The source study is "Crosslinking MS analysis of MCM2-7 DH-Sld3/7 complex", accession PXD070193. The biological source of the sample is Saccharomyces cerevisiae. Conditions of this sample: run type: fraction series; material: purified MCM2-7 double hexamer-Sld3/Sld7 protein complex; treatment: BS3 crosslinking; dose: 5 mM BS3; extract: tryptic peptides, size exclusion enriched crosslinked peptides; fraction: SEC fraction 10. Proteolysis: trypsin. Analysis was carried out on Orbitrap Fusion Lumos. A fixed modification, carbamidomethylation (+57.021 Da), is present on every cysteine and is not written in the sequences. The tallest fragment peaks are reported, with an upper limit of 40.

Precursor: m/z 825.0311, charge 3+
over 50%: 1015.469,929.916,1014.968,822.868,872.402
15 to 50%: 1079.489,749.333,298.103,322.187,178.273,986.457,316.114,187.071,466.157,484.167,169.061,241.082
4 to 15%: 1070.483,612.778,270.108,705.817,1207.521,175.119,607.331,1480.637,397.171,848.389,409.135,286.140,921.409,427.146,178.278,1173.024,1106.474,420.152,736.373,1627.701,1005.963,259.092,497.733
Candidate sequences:
  EGEEGLDVFSWTEEEEREFR	firm, 99%
Modifications: none; Calculated monoisotopic mass: 2472.0717 Da; Share of listed intensity explained: 89%; Bonds covered: 15 of 19; Source protein: DNA replication licensing factor MCM2 (MCM2, P29469); Observed mass: 2472.071 Da; Residues whose order the peaks leave open: E1-G2, T12-E13, R17-E18
Ion assignments: 169.061 = b2-H2O, 175.119 = y1, 187.071 = b2, 241.082 = internal EE-H2O, 259.092 = internal EE, 286.140 = internal GLD, 298.103 = b3-H2O, 316.114 = b3, 322.187 = y2, 427.146 = b4-H2O, 484.167 = b5-H2O, 497.733 = y7^2, 607.331 = y4, 612.778 = y9^2, 705.817 = y10^2, 736.373 = y5, 749.333 = y11^2, 822.868 = y12^2, 848.389 = y6-NH3, 872.402 = y13^2, 921.409 = y14-NH3^2, 929.916 = y14^2, 986.457 = y15^2, 1005.963 = y16-H2O^2, 1014.968 = y16^2, 1015.469 = y16^2 13C, 1070.483 = y17-H2O^2, 1079.489 = y17^2, 1106.474 = y8-NH3, 1207.521 = y9-NH3, 1480.637 = y11-NH3, 1627.701 = y12-NH3